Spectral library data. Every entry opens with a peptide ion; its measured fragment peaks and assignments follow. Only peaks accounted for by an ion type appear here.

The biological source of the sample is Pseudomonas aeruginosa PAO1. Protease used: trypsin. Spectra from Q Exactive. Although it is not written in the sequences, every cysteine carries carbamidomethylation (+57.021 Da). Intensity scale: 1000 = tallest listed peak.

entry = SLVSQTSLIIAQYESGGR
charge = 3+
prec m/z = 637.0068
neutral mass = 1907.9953
Peak m/z, intensity, annotation
173.128, 1000, a2
867.389, 872, y8
668.298, 860, y6
201.123, 562, b2
376.193, 530, y4
175.119, 504, y1
980.480, 384, y9
505.236, 240, y5
1093.568, 197, y10
779.336, 146, y7-NH3
300.189, 117, b3
185.128, 117, int. IA
END
Match probability: 99%

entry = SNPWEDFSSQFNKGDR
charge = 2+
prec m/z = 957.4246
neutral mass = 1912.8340
Peak m/z, intensity, annotation
857.389, 1000, y14++ M+1
856.886, 837, y14++
1300.595, 635, y11
284.140, 555, int. PW
256.144, 539, int. PW-CO
1429.632, 531, y12
1038.502, 463, y9
528.209, 419, int. PWED
202.082, 414, b2
175.119, 375, y1
413.181, 367, int. PWE
1185.564, 356, y10
848.379, 302, y14-NH3++
951.461, 269, y8
347.167, 254, y3
1616.708, 186, y13 M+1
475.263, 184, y4
736.373, 183, y6
589.305, 157, y5
1615.701, 156, y13
299.134, 128, b3
1712.763, 77, y14
847.883, 73, y14-H2O++
808.362, 72, y13++
799.854, 71, y13-NH3++
159.091, 65, immonium W
271.140, 36, a3
174.087, 28, a2
158.091, 26, y1-NH3
END
Match probability: 99%

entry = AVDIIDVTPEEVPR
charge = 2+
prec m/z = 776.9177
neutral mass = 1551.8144
Peak m/z, intensity, annotation
286.138, 1000, b3
1041.512, 506, y9
1154.602, 459, y10
827.414, 450, y7
726.378, 436, y6
926.494, 365, y8
399.220, 248, b4
171.113, 233, b2
175.118, 216, y1
201.123, 124, int. VT
229.116, 89, int. DI
272.171, 59, y2
END
Match probability: 99%

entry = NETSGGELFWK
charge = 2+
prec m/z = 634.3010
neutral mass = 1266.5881
Peak m/z, intensity, annotation
333.191, 1000, y2
244.093, 987, b2
216.097, 957, a2
1024.502, 875, y9
923.462, 606, y8
226.082, 551, b2-H2O
480.258, 435, y3
836.431, 411, y7
159.091, 168, immonium W
187.071, 139, int. GE
779.408, 136, y6
327.130, 122, b3-H2O
357.175, 104, int. GGEL
243.135, 102, int. EL
300.155, 99, int. GEL
227.065, 85, b2-NH3
END
Match probability: 99%